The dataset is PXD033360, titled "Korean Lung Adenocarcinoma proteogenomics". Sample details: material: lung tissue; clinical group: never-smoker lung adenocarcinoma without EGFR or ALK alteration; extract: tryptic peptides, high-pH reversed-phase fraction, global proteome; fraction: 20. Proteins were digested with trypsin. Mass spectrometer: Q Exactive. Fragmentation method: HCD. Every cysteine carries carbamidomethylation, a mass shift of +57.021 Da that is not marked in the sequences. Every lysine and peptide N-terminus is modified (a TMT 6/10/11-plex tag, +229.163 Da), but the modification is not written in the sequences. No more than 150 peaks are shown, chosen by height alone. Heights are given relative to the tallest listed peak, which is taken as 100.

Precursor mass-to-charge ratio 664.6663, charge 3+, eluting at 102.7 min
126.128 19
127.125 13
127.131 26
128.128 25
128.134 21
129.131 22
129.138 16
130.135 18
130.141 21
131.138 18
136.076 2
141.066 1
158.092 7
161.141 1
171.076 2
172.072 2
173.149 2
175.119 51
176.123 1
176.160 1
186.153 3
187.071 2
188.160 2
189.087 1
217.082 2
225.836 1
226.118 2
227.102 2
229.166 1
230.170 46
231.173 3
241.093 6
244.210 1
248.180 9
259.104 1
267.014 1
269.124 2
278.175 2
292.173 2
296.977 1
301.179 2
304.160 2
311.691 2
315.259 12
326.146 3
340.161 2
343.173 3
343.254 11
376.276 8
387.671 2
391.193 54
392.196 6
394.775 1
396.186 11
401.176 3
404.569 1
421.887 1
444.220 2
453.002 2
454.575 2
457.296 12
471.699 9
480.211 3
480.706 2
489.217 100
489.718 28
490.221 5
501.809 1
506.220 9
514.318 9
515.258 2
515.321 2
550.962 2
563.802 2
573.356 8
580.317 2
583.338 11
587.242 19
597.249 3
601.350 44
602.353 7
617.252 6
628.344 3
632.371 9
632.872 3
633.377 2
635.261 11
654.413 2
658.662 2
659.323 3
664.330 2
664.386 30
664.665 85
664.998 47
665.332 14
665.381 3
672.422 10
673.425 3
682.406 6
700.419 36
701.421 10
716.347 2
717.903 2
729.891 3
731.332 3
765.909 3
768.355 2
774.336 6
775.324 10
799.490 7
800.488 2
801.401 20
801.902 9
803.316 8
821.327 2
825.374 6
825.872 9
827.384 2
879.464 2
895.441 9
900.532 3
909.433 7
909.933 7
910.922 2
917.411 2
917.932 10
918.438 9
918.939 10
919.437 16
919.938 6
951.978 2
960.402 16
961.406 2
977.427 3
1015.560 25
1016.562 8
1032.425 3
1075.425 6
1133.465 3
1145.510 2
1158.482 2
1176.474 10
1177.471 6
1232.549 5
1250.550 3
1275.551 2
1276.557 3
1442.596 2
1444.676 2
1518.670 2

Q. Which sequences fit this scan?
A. LNGSVVTDGEREDSER (99%)

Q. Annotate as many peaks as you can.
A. 175.119 is y1; 304.160 is y2; 391.193 is y3; 506.220 is y4; 635.261 is y5; 396.186 is y6++; 977.427 is y8; 489.217 is y8++; 597.249 is y10++; 768.355 is y14++; 825.374 is y15++; 343.254 is b1; 457.296 is b2; 514.318 is b3; 601.350 is b4; 700.419 is b5; 799.490 is b6; 900.532 is b7; 1015.560 is b8; 801.401 is b13++; 909.433 is b15++; 158.092 is y1-NH3; 617.252 is y5-H2O; 774.336 is y6-NH3; 387.671 is y6-NH3++; 960.402 is y8-NH3; 480.211 is y8-H2O++; 480.706 is y8-NH3++; 1075.425 is y9-NH3; 1176.474 is y10-NH3; 1275.551 is y11-NH3; 731.332 is y13-NH3++; 1518.670 is y14-NH3; 583.338 is b4-H2O; 682.406 is b5-H2O; 315.259 is a1; 573.356 is a4; 672.422 is a5; 658.662 is prec-H2O+++; 664.665 is prec+++; 172.072 is internal NG; 187.071 is internal GE; 189.087 is internal TD-CO; 217.082 is internal TD; 241.093 is internal NGS-H2O; 259.104 is internal NGS; 343.173 is internal GER; 401.176 is internal RED; 230.170 is tag ion; 126.128 is reporter ion; 127.125 is reporter ion; 127.131 is reporter ion; 128.128 is reporter ion; 128.134 is reporter ion; 129.131 is reporter ion; 129.138 is reporter ion; 130.135 is reporter ion; 130.141 is reporter ion; 131.138 is reporter ion; 176.123 is y1 M+1; 231.173 is tag ion M+1; 392.196 is y3 M+1; 489.718 is y8++ M+1; 490.221 is y8++ M+2; 515.321 is b3 M+1; 602.353 is b4 M+1; 664.998 is prec+++ M+1; 665.332 is prec+++ M+2; 673.425 is a5 M+1; 701.421 is b5 M+1; 800.488 is b6 M+1; 801.902 is b13++ M+1; 825.872 is y15++ M+1; 909.933 is b15++ M+1; 961.406 is y8-NH3 M+1; 1016.562 is b8 M+1; 1177.471 is y10-NH3 M+1

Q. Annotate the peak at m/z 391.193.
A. The ion observed at m/z 391.193 is y3. It represents the last 3 residues (SER), charge 1+.

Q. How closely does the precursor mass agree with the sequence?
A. The theoretical value, m/z 664.6659, yields a relative error of +0.6 ppm.

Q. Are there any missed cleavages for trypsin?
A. Missed cleavage count: 1; located after R11.